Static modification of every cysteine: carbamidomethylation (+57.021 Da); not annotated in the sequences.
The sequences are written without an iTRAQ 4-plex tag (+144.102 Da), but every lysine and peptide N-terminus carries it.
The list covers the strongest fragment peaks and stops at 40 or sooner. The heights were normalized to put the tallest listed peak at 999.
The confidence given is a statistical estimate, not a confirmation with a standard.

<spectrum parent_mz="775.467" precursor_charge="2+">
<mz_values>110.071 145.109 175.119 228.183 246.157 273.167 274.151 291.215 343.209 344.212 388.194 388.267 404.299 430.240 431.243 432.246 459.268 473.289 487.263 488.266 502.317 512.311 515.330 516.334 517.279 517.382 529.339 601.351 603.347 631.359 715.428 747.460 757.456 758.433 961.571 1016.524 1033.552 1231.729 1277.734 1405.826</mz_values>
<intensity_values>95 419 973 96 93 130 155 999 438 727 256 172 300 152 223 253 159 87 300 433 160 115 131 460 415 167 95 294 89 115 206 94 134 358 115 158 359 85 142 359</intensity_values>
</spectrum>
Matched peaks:
- 291.215: y1
- 404.299: y2
- 517.382: y3
- 1033.552: b6
- 517.279: b6²⁺
- 1016.524: b6-NH3
- 145.109: tag ion
Call: KSEREDLIK - fairly confident
Modified residues: only the fixed ones; Molecular formula: C59[13C]9H120N17[15N]3O20; Intensity explained: 27%; Taxon: Mus musculus; Stretches of unproven order: K1-D6

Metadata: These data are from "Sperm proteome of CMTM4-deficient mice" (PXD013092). The sample comes from Mus musculus. Conditions of this sample: material: sperm; itraq mix: Cmtm4 knockout and wild type. Digestion was done with trypsin. Data were collected on Q Exactive.